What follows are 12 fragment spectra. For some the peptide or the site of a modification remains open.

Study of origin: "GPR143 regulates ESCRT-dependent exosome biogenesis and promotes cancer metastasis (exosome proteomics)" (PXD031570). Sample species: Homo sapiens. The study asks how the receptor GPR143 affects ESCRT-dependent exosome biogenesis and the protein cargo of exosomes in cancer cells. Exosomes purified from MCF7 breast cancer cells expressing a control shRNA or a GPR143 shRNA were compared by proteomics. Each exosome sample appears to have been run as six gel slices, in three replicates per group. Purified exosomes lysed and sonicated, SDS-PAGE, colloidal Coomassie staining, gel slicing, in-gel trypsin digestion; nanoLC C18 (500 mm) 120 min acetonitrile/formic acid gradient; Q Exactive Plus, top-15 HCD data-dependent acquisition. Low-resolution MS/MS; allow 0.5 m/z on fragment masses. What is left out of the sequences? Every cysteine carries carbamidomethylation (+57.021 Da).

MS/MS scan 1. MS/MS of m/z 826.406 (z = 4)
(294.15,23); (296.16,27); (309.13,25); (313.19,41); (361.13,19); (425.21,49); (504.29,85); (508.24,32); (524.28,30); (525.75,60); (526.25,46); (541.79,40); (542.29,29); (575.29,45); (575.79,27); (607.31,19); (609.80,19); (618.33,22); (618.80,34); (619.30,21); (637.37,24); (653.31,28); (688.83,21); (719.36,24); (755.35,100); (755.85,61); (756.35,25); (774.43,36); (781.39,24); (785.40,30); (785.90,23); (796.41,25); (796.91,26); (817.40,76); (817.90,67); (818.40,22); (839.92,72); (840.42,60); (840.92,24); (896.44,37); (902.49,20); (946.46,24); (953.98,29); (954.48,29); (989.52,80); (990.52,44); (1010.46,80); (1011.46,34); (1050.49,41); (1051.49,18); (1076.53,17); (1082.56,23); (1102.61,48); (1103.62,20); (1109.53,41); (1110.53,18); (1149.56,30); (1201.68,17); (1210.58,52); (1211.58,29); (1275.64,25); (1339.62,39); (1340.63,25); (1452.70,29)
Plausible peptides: no confident match

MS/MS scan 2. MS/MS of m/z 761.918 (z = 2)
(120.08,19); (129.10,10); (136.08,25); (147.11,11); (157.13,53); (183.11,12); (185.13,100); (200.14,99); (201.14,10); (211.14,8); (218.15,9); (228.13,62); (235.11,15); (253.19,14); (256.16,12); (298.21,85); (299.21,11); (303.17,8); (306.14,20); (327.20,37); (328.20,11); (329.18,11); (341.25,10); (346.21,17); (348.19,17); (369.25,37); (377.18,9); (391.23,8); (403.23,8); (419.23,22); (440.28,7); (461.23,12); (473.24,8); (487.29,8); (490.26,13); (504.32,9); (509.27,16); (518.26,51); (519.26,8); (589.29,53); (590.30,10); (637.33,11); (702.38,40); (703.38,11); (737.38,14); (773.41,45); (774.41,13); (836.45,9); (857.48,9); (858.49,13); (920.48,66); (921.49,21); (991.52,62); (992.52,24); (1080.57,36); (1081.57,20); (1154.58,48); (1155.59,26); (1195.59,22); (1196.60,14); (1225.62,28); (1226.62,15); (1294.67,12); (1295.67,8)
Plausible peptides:
1. AILYAKLPLPT(ph)DK (prob. 65%)
2. something unlisted (prob. 35%)
Identified fragments: 129.10 y_1-H2O, 136.08 Imm-Y, 147.11 y_1, 157.13 a_2, 185.13 b_2, 298.21 b_3, 461.23 b_4, 487.29 y_8-H2O^2, 504.32 a_5, 773.41 b_7, 774.41 b_7 13C, 991.52 y_8, 992.52 y_8 13C, 1080.57 b_10, 1081.57 b_10 13C, 1225.62 y_10, 1226.62 y_10 13C

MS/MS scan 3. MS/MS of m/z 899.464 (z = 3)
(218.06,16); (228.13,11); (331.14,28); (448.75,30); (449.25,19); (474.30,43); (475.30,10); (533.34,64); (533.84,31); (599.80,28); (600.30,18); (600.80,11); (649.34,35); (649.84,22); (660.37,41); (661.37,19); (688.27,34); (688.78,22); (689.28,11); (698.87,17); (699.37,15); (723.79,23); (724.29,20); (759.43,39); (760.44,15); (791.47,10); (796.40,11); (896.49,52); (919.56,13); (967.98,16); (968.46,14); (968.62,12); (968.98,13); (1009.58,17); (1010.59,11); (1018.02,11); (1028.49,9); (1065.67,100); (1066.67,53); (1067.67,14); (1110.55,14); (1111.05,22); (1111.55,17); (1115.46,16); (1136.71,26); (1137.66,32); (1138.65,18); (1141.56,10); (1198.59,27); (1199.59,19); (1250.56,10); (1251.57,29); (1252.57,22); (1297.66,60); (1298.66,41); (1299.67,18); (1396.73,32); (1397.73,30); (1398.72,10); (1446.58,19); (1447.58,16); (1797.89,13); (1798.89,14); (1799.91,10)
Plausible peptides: unassigned

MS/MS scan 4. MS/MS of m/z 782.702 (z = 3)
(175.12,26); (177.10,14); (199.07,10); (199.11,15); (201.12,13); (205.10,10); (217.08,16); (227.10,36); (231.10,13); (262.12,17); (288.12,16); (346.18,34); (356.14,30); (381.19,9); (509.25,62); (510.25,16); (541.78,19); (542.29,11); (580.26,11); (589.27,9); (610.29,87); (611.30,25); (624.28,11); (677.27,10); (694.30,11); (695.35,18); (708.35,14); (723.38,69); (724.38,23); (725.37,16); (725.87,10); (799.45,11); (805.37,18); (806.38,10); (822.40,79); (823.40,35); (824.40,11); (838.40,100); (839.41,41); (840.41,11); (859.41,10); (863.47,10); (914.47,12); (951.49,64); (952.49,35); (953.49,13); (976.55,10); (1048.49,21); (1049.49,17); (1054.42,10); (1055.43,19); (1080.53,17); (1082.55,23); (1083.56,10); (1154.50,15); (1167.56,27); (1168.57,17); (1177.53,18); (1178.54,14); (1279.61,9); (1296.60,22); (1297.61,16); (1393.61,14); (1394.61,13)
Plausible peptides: not identified

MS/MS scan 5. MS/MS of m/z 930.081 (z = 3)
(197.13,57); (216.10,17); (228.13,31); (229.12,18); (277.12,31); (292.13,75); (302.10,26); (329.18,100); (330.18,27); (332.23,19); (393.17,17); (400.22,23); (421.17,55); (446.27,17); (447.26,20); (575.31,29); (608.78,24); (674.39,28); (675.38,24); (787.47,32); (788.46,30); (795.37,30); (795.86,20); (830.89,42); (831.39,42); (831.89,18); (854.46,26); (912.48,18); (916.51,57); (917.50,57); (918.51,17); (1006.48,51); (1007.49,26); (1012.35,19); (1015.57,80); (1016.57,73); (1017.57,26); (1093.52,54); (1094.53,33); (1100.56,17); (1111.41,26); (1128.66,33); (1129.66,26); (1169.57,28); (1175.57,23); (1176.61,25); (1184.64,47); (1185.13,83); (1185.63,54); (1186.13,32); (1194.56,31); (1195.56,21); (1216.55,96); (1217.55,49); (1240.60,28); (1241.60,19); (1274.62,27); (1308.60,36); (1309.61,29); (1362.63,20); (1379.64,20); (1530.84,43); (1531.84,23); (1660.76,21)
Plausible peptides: no peptide assigned

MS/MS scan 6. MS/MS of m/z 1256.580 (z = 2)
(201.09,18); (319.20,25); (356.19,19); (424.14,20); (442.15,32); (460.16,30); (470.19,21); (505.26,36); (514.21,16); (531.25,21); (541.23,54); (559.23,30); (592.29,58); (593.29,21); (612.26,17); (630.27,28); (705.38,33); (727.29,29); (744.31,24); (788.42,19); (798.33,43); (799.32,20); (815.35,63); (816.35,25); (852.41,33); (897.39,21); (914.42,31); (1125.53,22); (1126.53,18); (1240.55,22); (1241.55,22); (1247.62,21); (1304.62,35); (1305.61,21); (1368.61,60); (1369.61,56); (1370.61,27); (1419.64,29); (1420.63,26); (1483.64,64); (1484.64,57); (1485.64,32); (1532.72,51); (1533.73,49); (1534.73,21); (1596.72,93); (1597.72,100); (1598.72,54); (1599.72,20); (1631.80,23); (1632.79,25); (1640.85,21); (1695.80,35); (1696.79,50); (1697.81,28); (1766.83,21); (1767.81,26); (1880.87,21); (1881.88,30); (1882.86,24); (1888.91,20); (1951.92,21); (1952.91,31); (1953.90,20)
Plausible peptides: no reliable match

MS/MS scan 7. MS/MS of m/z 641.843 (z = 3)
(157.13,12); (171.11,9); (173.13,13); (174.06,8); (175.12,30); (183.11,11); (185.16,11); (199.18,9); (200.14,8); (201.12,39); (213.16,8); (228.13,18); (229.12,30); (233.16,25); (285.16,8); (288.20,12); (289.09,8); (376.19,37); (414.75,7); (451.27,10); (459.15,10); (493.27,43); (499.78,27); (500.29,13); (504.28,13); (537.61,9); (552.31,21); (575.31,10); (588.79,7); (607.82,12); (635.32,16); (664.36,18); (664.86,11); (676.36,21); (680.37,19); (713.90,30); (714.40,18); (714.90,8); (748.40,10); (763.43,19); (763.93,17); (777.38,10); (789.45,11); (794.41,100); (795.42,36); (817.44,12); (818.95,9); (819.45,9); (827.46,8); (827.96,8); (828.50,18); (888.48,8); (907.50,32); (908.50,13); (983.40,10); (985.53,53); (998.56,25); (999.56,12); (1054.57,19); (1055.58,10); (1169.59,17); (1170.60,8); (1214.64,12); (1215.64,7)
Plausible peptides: no reliable match

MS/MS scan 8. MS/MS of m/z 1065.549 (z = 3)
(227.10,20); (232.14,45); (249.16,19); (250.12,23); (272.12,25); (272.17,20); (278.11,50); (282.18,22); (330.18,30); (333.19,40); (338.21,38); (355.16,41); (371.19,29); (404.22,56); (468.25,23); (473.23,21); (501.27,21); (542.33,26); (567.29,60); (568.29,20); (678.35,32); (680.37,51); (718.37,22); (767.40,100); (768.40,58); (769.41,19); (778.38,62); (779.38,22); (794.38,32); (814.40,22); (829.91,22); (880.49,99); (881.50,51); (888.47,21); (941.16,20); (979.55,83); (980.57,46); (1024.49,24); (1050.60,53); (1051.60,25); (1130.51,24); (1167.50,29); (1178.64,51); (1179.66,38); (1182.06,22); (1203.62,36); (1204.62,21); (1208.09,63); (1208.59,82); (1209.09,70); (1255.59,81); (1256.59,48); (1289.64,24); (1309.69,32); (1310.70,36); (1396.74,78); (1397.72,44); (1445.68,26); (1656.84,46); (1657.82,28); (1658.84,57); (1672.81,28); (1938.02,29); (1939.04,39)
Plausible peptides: unidentified

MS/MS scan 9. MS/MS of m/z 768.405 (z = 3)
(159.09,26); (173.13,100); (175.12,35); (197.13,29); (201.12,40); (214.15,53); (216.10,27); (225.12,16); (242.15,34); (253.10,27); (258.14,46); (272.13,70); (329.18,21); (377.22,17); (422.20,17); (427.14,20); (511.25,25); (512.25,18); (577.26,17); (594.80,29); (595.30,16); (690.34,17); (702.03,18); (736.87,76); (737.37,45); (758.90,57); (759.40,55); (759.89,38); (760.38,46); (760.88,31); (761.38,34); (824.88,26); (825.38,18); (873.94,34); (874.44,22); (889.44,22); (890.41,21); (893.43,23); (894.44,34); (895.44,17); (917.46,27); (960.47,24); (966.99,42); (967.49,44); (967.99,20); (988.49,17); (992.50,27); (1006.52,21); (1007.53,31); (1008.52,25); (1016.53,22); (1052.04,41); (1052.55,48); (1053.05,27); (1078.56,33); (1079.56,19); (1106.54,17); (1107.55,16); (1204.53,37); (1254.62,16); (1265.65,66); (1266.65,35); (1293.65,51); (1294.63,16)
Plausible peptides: no peptide assigned

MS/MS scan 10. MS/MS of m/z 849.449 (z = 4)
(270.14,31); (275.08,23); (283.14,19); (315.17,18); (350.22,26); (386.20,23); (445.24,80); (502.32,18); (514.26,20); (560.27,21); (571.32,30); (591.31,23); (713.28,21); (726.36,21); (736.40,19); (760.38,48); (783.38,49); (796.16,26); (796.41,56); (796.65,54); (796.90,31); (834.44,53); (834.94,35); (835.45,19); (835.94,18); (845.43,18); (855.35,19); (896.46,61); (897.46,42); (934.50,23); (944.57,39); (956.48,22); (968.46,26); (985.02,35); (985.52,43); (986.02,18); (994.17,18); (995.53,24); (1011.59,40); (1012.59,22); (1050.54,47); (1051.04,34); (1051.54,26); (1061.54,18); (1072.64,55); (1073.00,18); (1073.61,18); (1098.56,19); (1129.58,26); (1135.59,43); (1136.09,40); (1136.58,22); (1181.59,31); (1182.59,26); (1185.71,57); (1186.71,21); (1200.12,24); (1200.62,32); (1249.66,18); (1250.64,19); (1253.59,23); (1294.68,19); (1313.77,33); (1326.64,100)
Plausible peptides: unassigned

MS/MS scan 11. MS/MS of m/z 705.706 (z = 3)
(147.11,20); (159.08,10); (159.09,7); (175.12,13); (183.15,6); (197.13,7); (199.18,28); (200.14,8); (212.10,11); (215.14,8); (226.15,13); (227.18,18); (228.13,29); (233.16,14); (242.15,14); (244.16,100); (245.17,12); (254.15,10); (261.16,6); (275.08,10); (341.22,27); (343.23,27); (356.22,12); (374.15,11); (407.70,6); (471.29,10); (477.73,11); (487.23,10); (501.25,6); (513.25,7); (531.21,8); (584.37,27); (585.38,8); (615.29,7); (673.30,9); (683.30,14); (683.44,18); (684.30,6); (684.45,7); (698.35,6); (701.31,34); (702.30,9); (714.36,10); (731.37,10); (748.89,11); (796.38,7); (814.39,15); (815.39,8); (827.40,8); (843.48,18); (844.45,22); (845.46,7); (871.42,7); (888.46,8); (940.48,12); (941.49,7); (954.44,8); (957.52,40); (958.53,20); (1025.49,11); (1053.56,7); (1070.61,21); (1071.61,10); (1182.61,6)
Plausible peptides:
1. (ac)-RPPQLNSRT(ph)AGMVPLNLK picked at isotope +1 (prob. 55%)
2. (ac)-RPPQLNS(ph)RTAGMVPLNLK picked at isotope +1 (prob. 45%)
Positional isomers that this scan does not fully resolve.
Identified fragments for the leading candidate: 147.11 y_1, 197.13 b_3^2, 199.18 b_1, 242.15 y_2-H2O, 244.16 y_4^2, 261.16 b_4^2, 356.22 y_3-H2O, 374.15 y_3, 407.70 y_7^2, 487.23 y_4, 513.25 y_10-H3PO4^2, 584.37 y_5, 585.38 y_5 13C, 683.44 y_6, 684.30 y_6 13C, 731.37 b_6-NH3, 796.38 y_7-H2O, 814.39 y_7 or b_14^2, 871.42 y_8, 1025.49 y_10-H3PO4

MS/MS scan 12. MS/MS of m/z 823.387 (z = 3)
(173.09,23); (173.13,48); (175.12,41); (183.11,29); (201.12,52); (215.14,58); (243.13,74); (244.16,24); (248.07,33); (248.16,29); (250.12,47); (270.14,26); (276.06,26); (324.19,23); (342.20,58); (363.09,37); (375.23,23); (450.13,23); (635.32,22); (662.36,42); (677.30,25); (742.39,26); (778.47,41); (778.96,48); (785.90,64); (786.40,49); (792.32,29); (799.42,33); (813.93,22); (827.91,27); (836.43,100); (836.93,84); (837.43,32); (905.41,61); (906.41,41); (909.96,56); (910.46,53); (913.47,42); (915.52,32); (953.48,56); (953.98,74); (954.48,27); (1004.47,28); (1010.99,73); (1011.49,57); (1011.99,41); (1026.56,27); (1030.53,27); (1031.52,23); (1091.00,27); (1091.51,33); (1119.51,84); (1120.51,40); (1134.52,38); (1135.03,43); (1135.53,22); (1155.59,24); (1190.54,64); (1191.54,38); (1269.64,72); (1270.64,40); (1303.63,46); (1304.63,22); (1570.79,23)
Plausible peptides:
1. SIYHVEADQLINTANGEEKT(ph)R (prob. 70%)
2. SIYHVEADQLINT(ph)ANGEEKTR (prob. 20%)
Positional isomers that this scan does not fully resolve.
Identified fragments for the leading candidate: 173.13 a_2, 175.12 y_1, 183.11 b_2-H2O, 201.12 b_2, 635.32 b_11^2, 742.39 y_5, 778.47 b_14^2, 785.90 y_14-H3PO4^2, 799.42 y_6, 913.47 y_7, 915.52 b_8, 1004.47 y_18-H3PO4^2, 1026.56 b_9-NH3, 1134.52 y_19^2, 1269.64 b_11, 1270.64 b_11 13C, 1570.79 y_14-H3PO4